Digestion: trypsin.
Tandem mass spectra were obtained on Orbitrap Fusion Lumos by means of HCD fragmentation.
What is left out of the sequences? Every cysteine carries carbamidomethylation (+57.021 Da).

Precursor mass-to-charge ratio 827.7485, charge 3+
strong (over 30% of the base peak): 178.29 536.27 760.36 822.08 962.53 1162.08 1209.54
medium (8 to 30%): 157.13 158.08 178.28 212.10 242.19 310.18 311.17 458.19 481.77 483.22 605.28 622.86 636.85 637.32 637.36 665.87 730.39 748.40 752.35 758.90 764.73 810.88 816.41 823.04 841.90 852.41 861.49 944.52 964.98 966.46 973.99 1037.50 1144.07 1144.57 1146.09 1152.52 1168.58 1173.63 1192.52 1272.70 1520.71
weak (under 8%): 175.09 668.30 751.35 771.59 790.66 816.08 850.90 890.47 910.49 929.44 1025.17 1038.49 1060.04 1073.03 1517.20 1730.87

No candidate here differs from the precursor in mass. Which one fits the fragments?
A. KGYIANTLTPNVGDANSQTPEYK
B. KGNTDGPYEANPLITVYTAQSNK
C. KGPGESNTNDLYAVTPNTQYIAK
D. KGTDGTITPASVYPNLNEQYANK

Best fit: A

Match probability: 99%
Ions assigned:
int PN 212.10
y2 310.18
int PNV 311.17
b9 2+ 481.77
int PNVGD 483.22
y4 536.27
y11 2+ 605.28
b12 2+ 636.85
y5 637.32
b12 2+ isotope 637.36
b7-H2O 730.39
b7 748.40
y14-H2O 2+ 751.35
y14 2+ 760.36
y15 2+ 810.88
parent-NH3 3+ 822.08
y7 852.41
b8 861.49
b9-H2O 944.52
b9 962.53
b19-NH3 2+ 964.98
y8 966.46
y10 1152.52
b11 1173.63
y11-NH3 1192.52
y11 1209.54
b12 1272.70